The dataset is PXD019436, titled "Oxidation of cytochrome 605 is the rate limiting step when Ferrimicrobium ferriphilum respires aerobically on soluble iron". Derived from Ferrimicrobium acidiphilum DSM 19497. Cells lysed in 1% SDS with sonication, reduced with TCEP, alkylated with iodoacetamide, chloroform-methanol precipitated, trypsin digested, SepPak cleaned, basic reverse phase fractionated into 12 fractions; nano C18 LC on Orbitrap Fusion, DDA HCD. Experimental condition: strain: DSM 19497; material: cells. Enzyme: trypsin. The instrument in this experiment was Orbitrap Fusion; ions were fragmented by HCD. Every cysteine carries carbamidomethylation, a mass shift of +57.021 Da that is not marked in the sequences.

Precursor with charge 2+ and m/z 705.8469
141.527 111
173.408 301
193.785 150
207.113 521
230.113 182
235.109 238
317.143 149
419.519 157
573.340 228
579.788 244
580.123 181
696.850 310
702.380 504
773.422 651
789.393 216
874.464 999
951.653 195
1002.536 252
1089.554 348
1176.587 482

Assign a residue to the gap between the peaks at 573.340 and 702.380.
The peaks are 129.040 apart, matching glutamate (E) with residue mass 129.043.

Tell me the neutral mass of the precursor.
By the relation M = (m/z − 1.00728) × 2, M is 1409.679 Da.

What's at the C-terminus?
R (arginine).

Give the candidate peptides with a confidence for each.
SFSSQTAEVDALR
Confidence: 0.99

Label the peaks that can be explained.
a2 207.113 | internal QT 230.113 | b2 235.109 | y5 573.340 | y11-H2O++ 579.788 | precursor-H2O++ 696.850 | y6 702.380 | y7 773.422 | y8 874.464 | y9 1002.536 | y10 1089.554 | y11 1176.587

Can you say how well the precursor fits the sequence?
That is an error of +0.4 ppm, since the calculated m/z is 705.8466.